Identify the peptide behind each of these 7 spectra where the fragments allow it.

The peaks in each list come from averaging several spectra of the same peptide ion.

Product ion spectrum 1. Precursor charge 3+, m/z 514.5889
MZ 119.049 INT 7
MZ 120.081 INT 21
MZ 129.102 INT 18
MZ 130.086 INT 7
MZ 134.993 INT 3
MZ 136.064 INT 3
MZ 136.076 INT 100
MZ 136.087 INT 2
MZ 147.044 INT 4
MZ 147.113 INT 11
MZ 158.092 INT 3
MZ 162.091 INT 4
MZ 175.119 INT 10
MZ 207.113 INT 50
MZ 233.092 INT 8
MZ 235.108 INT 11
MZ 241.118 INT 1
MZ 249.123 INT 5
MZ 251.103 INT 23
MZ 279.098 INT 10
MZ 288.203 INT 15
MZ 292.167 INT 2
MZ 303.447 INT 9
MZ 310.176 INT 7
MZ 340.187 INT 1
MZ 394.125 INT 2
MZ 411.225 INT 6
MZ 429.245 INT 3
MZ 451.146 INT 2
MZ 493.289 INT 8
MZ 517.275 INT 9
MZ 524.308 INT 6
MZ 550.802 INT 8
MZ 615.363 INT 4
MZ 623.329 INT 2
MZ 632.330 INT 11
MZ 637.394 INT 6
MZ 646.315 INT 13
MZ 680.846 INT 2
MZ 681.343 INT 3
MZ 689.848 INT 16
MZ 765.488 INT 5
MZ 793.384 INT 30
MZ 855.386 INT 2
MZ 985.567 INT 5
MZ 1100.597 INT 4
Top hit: YDYDGYKILTYK
Match confidence: 0.99
Explained peaks:
ion	m/z
y1-H2O	129.102
y1-NH3	130.086
imm. Y	136.076
y1	147.113
a2	251.103
b2	279.098
y2-H2O	292.167
y2	310.176
int(DYD)	394.125
y3	411.225
int(DYDG)	451.146
y8++	493.289
y4	524.308
y9++	550.802
y10-H2O++	623.329
y10++	632.330
y5	637.394
y11-H2O++	680.846
y11-H2O++ iso1	681.343
y11++	689.848
y6	765.488
y8	985.567
y9	1100.597

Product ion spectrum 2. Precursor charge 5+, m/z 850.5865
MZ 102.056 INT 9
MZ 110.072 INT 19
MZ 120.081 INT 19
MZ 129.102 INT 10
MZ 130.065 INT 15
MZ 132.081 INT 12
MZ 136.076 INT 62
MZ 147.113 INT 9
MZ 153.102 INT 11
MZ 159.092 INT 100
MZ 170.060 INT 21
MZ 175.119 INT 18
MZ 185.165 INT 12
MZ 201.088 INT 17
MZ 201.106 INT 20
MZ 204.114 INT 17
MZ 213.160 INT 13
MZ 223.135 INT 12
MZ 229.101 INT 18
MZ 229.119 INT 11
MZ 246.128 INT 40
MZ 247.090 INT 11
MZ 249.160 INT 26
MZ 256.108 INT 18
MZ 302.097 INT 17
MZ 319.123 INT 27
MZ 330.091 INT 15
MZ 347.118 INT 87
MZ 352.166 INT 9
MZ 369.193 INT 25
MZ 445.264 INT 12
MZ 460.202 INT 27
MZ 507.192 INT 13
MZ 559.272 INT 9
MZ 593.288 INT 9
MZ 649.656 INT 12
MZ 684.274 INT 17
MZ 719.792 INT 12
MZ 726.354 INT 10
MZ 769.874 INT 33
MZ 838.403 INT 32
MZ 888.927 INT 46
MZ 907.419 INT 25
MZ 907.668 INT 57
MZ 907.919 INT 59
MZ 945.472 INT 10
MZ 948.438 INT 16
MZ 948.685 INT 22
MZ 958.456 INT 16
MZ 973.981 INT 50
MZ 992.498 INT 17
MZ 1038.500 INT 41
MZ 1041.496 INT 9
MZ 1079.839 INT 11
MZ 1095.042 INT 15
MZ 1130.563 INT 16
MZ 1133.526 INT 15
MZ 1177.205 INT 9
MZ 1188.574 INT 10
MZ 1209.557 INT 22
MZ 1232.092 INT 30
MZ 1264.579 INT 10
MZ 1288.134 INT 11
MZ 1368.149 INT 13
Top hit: WC[+57.0215]IYPMYDFTHC[+57.0215]ISDALEGITHSLC[+57.0215]TLEFQDNRR
Match confidence: 0.99
Explained peaks:
ion	m/z
imm. E	102.056
imm. H	110.072
imm. F	120.081
imm. Y	136.076
imm. W	159.092
y1	175.119
int(PM-CO)	201.106
y3++	223.135
int(PM)	229.101
a2	319.123
b2	347.118
y3	445.264
b3	460.202
int(PMYD)	507.192
y13+++	559.272
y16+++	649.656
y11++	726.354
y12++	769.874
y13++	838.403
y14++	888.927
y15++	945.472
y16++	973.981
y17++	1038.500
y18++	1095.042
y19++	1130.563
y28+++	1133.526
y29+++	1177.205
y30+++	1209.557
y22++	1288.134
y23++	1368.149

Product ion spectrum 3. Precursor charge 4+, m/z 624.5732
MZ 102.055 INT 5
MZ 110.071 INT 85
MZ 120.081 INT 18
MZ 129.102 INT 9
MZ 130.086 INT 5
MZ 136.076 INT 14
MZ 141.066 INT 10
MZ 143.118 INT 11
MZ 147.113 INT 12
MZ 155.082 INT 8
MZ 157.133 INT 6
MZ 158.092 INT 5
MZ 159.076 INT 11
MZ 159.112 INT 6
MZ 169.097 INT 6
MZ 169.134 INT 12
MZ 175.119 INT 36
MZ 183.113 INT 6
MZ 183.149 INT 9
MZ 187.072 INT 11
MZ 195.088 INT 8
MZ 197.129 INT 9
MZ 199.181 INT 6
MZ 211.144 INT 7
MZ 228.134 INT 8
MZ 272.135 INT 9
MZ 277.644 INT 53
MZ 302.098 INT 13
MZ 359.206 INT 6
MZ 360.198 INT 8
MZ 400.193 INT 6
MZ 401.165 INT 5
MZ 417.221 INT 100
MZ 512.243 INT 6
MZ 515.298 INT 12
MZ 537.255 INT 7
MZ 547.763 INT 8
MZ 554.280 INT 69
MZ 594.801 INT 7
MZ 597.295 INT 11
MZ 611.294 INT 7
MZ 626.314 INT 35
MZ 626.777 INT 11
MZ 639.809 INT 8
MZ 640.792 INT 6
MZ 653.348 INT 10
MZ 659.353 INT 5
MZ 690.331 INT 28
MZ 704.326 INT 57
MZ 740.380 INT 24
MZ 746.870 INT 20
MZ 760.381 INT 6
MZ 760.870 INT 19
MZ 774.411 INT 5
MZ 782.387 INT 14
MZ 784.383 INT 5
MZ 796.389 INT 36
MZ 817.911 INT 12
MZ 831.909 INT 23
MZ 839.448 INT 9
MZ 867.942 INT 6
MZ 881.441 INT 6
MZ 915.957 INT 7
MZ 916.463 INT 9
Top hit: GEDVVVPGLFAVGEIACVSVHGANR
Match confidence: 0.90
Explained peaks:
ion	m/z
imm. E	102.055
imm. H	110.071
imm. F	120.081
int(PG)	155.082
y1-NH3	158.092
a2	159.076
int(VP-CO)	169.134
y1	175.119
b2	187.072
int(HG)	195.088
int(VP)	197.129
int(AVG)	228.134
y2-NH3	272.135
y5++	277.644
b3	302.098
y3	360.198
y4-NH3	400.193
b4	401.165
y4	417.221
y5-NH3	537.255
y5	554.280
y6	653.348
y7	740.380
y8	839.448

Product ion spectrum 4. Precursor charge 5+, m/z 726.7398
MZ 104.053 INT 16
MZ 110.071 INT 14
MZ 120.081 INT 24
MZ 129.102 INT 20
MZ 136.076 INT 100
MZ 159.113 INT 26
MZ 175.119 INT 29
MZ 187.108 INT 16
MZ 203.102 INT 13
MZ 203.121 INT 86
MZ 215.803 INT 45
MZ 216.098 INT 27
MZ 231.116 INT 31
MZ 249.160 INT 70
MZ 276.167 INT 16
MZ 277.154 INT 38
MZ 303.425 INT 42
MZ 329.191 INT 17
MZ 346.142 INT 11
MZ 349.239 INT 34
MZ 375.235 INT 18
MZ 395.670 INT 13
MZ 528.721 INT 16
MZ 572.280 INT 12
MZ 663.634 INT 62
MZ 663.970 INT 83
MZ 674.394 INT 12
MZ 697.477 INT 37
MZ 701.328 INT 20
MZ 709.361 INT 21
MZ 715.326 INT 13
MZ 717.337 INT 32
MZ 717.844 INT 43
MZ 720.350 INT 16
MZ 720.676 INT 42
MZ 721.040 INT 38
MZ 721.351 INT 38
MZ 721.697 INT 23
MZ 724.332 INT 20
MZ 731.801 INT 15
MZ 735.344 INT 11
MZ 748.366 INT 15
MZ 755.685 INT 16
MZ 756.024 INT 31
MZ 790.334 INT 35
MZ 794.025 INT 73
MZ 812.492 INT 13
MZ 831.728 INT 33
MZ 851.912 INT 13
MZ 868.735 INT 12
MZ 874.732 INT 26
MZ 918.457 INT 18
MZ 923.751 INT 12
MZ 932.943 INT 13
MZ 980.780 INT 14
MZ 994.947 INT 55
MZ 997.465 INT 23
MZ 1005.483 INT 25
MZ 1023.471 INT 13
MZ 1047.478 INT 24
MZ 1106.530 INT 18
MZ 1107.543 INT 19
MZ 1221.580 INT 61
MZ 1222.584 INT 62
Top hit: YLSQAGAGLM[+15.9949]ELDYLPSDKVYKDEHPNDDSSR
Match confidence: 0.90
Explained peaks:
ion	m/z
imm. M	104.053
imm. H	110.071
imm. Y	136.076
y1	175.119
a2	249.160
b2	277.154
y7++	395.670
y9++	528.721
y17+++	663.634
y17+++ iso1	663.970
y18+++	701.328
y12++	731.801
b8	748.366
y19+++	755.685
y19+++ iso1	756.024
y7	790.334
y20+++	794.025
y21+++	831.728
y22+++	874.732
y23+++	923.751
y17++	994.947
b22-NH3++	1221.580

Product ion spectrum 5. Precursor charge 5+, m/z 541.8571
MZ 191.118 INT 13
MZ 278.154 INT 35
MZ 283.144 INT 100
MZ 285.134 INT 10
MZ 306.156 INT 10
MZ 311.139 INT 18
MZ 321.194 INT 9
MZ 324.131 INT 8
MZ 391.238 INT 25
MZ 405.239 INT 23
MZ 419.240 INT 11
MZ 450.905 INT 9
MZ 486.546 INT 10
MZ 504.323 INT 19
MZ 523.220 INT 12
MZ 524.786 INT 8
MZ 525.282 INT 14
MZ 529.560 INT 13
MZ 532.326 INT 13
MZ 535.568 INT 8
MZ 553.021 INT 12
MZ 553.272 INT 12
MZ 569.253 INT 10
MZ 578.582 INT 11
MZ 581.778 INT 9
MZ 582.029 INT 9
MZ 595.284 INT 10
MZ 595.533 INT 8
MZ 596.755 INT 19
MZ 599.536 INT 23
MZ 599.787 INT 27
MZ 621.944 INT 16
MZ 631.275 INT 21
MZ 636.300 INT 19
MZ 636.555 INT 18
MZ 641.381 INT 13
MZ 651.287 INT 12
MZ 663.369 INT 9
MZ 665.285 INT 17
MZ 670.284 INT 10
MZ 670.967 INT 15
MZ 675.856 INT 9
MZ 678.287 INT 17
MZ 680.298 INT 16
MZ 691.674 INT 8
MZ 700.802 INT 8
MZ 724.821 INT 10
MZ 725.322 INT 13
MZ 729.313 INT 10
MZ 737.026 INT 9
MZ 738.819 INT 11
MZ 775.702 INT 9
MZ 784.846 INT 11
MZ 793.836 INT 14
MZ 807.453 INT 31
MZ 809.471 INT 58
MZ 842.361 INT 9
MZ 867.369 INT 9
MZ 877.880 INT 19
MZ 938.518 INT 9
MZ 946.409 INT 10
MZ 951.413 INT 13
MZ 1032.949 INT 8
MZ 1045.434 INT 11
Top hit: YFADHETGRYDFHQEPAHILMK
Match confidence: 0.90
Explained peaks:
ion	m/z
y2	278.154
a2	283.144
int(FH)	285.134
int(PAH)	306.156
b2	311.139
y5++	321.194
int(ADH)	324.131
y3	391.238
y7++	405.239
int(PAHI)	419.240
y11+++	450.905
y4	504.323
y9-H2O++	524.786
y9-NH3++	525.282
int(PAHIL)	532.326
y5	641.381
int(PAHILM)	663.369
b16+++	665.285
y11++	675.856
b11++	678.287
y18+++	737.026
y7	809.471
y8	938.518
b17++	1032.949

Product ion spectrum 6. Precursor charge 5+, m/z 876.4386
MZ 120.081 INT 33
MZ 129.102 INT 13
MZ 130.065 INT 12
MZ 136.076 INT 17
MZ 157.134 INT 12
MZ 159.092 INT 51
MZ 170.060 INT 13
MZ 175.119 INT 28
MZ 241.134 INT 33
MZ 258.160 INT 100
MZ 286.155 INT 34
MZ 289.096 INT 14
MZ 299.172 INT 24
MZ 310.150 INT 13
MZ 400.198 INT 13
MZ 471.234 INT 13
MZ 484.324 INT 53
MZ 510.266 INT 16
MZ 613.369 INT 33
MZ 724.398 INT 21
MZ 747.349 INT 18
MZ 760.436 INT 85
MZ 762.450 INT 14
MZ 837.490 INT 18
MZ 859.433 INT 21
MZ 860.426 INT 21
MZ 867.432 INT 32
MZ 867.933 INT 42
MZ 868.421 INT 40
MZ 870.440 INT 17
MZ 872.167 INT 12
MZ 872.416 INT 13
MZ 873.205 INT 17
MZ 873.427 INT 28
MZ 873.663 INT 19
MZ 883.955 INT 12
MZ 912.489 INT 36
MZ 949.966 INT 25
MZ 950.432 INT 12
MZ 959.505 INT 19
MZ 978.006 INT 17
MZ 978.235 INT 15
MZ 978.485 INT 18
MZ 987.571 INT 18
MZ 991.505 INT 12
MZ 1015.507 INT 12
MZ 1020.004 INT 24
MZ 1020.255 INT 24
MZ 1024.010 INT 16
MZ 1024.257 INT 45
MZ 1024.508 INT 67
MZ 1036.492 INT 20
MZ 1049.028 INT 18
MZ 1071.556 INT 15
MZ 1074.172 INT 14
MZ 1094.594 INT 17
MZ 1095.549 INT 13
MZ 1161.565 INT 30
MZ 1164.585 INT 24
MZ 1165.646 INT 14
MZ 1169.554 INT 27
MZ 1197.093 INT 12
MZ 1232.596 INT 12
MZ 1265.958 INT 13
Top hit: WVNALVSELNDKEQHGSQWKFDVHTNAEQNLFEPIVR
Match confidence: 0.65
Alternative assignments: WVNALVSELNNKEQHGSQWKFDVHTN[+0.9840]AEQNLFEPIVR (confidence 0.10); WVNALVSELNN[+0.9840]KEQHGSQWKFDVHTNAEQNLFEPIVR (confidence 0.05); WVNALVSELN[+0.9840]NKEQHGSQWKFDVHTNAEQNLFEPIVR (confidence 0.05)
Explained peaks (best match):
ion	m/z
imm. F	120.081
imm. W	159.092
y1	175.119
a2	258.160
b2	286.155
int(NAL)	299.172
b3	400.198
b4	471.234
y4	484.324
y5	613.369
y6	760.436
b15-H2O++	873.427
y15++	883.955
y8	987.571
y31+++	1232.596

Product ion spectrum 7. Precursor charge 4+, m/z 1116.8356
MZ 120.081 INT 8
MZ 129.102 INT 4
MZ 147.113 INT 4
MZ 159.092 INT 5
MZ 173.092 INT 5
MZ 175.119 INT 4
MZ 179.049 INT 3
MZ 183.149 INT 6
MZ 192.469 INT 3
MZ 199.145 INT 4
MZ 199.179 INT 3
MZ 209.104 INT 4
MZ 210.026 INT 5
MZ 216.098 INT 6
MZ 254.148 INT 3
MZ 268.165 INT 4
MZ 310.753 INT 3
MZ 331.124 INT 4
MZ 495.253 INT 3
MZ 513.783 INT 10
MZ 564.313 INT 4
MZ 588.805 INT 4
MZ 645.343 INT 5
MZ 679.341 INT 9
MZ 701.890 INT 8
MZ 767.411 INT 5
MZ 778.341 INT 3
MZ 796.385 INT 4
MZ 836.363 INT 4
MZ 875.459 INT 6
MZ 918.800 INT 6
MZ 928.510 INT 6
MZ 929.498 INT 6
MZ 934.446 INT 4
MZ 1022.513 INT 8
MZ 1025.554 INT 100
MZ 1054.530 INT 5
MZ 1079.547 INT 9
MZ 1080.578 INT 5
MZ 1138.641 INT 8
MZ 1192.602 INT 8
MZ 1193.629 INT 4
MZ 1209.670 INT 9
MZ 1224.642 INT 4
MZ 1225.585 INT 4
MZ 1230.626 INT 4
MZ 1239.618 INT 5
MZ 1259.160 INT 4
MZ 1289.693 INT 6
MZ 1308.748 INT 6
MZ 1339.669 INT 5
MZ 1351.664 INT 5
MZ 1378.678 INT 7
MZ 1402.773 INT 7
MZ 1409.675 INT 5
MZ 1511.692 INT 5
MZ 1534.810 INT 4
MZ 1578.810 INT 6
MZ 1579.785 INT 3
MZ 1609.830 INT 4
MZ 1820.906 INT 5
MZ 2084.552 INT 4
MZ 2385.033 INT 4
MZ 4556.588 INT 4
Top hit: VVVEHDPVFGPLIMLGEGGVEWRPEDQAVVALPPLNMNLAR
Match confidence: 0.90
Explained peaks:
ion	m/z
imm. F	120.081
imm. W	159.092
y1	175.119
b2	199.145
int(GPL)	268.165
b5	564.313
b11++	588.805
b12++	645.343
b6	679.341
b13++	701.890
b14++	767.411
b8	875.459
y8	928.510
y8 iso1	929.498
b9	1022.513
y9	1025.554
b10	1079.547
y10	1138.641
y11	1209.670
b23++	1259.160
b12	1289.693
y12	1308.748
b13	1402.773
b29++	1578.810
y29-NH3++	1579.785

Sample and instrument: Taxon: Escherichia coli. Fragmentation was carried out by HCD.